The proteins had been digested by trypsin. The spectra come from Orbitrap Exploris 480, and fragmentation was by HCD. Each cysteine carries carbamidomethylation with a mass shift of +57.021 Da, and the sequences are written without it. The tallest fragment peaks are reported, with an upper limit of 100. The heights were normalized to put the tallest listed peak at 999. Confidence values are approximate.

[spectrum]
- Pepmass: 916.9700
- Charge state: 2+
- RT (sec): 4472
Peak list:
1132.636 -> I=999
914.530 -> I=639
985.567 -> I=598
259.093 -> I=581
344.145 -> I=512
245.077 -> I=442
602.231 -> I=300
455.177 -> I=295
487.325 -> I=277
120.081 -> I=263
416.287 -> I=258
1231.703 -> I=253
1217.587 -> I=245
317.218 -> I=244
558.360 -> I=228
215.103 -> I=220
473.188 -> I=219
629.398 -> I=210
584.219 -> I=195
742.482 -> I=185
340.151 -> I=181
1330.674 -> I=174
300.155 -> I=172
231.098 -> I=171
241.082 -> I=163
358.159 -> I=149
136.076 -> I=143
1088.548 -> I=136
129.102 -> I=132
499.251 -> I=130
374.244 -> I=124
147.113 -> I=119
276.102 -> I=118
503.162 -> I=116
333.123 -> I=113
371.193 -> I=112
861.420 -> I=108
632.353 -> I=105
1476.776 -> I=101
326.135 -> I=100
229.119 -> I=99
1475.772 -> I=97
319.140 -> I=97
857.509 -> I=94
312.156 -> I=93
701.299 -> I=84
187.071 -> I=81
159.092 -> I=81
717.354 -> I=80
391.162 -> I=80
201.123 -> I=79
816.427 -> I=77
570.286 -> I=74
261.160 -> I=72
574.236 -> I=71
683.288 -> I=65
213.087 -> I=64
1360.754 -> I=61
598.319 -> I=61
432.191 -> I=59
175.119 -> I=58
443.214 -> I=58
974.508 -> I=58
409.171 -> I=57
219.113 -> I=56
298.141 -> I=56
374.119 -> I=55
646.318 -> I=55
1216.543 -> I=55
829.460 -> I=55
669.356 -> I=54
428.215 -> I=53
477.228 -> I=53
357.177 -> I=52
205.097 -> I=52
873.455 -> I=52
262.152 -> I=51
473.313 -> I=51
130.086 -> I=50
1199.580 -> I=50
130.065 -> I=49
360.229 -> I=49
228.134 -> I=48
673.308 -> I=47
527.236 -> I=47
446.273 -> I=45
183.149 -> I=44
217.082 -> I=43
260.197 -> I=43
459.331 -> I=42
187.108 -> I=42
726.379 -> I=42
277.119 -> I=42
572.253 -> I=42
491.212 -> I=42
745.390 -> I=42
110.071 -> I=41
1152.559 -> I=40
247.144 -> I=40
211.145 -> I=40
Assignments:
| m/z | ion |
|---|---|
| 147.113 | y1 +K |
| 260.197 | y2 +L |
| 317.218 | y3 +G |
| 416.287 | y4 +V |
| 487.325 | y5 +A |
| 558.360 | y6 +A |
| 629.398 | y7 +A |
| 742.482 | y8 +I |
| 857.509 | y9 +D |
| 914.530 | y10 +G |
| 985.567 | y11 +A |
| 1132.636 | y12 +F |
| 1231.703 | y13 +V |
| 1360.754 | y14 +E |
| 1475.772 | y15 +D |
| 259.093 | b2 +EE |
| 358.159 | b3 +V |
| 473.188 | b4 +D |
| 602.231 | b5 +E |
| 701.299 | b6 +V |
| 129.102 | y1-H2O |
| 130.086 | y1-NH3 |
| 241.082 | b2-H2O |
| 340.151 | b3-H2O |
| 455.177 | b4-H2O |
| 584.219 | b5-H2O |
| 683.288 | b6-H2O |
| 231.098 | a2 |
| 574.236 | a5 |
| 673.308 | a6 |
| 187.108 | int. VD-CO |
| 201.123 | int. EV-CO |
| 215.103 | int. VD |
| 217.082 | int. DE-CO |
| 219.113 | int. FA |
| 228.134 | int. AVG |
| 229.119 | int. EV |
| 245.077 | int. DE |
| 247.144 | int. VF |
| 300.155 | int. DIA |
| 326.135 | int. EVD-H2O |
| 344.145 | int. EVD |
| 357.177 | int. AGDI |
| 371.193 | int. DIAA |
| 391.162 | int. FAGD |
| 443.214 | int. VDEV |
| 491.212 | int. DEVF |
| 120.081 | imm. F |
| 1476.776 | y15 isotope |
Peptide call: EEVDEVFAGDIAAAVGLK
Conf.: near certain
Mods: none
Elemental formula: C81H129N19O29
Calculated mass: 1831.9204 Da
Bond coverage: 16 of 17
Measured neutral mass: 1831.925 Da
Order not fixed by the main ion series: none